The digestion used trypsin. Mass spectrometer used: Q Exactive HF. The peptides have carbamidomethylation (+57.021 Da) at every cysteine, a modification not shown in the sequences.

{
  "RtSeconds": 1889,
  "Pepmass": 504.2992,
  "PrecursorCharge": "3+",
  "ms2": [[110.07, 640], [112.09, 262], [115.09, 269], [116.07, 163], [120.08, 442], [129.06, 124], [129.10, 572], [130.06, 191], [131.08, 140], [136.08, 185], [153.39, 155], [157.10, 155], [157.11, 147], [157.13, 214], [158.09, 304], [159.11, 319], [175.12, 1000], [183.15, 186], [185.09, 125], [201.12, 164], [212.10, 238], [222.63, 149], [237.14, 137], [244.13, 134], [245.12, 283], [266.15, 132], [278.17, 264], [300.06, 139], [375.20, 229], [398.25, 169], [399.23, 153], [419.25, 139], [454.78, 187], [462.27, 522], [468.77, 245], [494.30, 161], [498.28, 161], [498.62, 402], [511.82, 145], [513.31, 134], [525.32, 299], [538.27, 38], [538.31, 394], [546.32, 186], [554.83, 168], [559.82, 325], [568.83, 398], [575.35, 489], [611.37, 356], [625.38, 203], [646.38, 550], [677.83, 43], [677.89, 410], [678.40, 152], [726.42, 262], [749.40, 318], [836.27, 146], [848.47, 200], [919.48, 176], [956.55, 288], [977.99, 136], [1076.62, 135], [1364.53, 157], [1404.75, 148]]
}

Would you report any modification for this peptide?
No modifications to list.

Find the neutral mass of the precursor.
1509.876 Da, from (m/z − 1.00728) × 3.

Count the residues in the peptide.
Residues: 13.

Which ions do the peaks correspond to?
{"175.12": "y1 +R", "462.27": "y4 +SLS", "575.35": "y5 +I", "646.38": "y6 +A", "956.55": "y9 +PNV", "677.89": "y12++ +LER", "399.23": "b3 +RLE", "278.17": "b4++ +R", "468.77": "b8++", "525.32": "b9++ +I", "568.83": "b10++ +S", "625.38": "b11++ +L", "157.11": "y1-H2O", "158.09": "y1-NH3", "245.12": "y2-NH3", "222.63": "y4-H2O++", "538.31": "b4-NH3", "749.40": "b6-NH3", "375.20": "b6-NH3++", "848.47": "b7-NH3", "559.82": "b10-H2O++", "498.62": "prec-NH3+++", "201.12": "int. IS", "212.10": "int. PN", "112.09": "imm(R-NH3)"}

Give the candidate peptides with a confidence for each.
RLERPNVAISLSR
P(correct): 0.99

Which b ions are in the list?
b3, b4, b8, b9, b10 and b11.

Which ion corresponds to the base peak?
For m/z 175.12, the assignment is y1: the last residue (R), charge 1+.

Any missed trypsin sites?
Number missed: 1, directly after R1.

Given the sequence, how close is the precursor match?
Error +1.2 ppm vs. calculated m/z 504.2986.